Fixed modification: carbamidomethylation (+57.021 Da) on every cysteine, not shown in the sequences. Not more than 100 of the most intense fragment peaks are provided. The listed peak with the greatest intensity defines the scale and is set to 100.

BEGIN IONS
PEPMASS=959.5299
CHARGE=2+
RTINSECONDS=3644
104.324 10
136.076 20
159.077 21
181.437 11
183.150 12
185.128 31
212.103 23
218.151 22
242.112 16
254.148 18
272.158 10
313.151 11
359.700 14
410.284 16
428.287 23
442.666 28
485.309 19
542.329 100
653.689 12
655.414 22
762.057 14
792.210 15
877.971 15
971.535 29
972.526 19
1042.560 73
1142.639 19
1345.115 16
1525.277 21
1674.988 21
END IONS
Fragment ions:
218.151,y2 +AK
428.287,y4 +PI
485.309,y5 +G
542.329,y6 +G
655.414,y7 +I
971.535,y10 +GCV
185.128,b2 +IA
272.158,b3 +S
254.148,b3-H2O
159.077,int. AS
212.103,int. GGP
136.076,imm. Y
Peptide: IASATYGLVAGCVIGGPIAK [0.90]
Calculated monoisotopic mass: 1917.0394 Da; Share of listed intensity explained: 50%; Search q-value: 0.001; Peptide ends: one end was not made by the enzyme; Order not fixed by the main ion series: I1-A2, A4-A10, G11-V13, P17-I18, A19-K20

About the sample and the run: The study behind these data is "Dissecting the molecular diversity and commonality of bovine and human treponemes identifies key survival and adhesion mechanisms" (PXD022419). Experimental condition: material: cell pellet. enzyme=trypsin. The instrument in this experiment was Q Exactive.